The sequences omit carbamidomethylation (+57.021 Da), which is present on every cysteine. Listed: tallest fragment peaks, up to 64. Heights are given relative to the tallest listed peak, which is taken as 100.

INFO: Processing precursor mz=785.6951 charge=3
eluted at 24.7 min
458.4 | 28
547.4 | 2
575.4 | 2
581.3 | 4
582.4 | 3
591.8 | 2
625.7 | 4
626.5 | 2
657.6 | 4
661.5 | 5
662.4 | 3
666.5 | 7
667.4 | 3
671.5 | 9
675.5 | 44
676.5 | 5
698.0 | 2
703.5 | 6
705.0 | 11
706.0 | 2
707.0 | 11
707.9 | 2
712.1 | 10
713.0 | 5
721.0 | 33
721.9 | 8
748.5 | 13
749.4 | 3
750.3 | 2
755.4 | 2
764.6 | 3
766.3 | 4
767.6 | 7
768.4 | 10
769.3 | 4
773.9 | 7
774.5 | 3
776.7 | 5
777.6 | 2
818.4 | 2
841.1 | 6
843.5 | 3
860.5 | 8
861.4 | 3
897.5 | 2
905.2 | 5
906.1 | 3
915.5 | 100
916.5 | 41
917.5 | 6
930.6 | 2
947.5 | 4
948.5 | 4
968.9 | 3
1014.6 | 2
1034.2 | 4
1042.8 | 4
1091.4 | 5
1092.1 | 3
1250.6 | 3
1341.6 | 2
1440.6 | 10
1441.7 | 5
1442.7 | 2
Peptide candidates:
  GLTFQQNASSM(ox)CVPDQDTAIR, 99%
Chemical formula: C96H155N29O36S2
Theoretical neutral mass: 2354.0631 Da
Precursor error: +0.2 ppm
Share of listed intensity explained: 71%
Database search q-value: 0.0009
Order not fixed by the main ion series: G1-F4, N7-A8, M11-C12, D17-R21
Explained peaks:
- y8++, 458.4
- b5, 547.4
- y5, 575.4
- y11++, 661.5
- b12++, 671.5
- b6, 675.5
- b6 iso1, 676.5
- y6, 703.5
- y12++, 705.0
- b13-H2O++, 712.1
- b13++, 721.0
- y13++, 748.5
- y7, 818.4
- y15++, 841.1
- b8-NH3, 843.5
- b8, 860.5
- b8 iso1, 861.4
- y8-H2O, 897.5
- y16++, 905.2
- y8, 915.5
- y8 iso1, 916.5
- b9, 947.5
- y17++, 968.9
- y9, 1014.6
- b12, 1341.6
- b13, 1440.6
- b13 iso1, 1441.7

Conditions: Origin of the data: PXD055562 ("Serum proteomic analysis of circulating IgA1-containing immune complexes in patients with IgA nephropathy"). Sample: Homo sapiens. Experimental condition: material: blood serum. Digestion was done with trypsin. Instrument: LTQ Orbitrap Velos. Fragment m/z values are accurate only to about 0.5.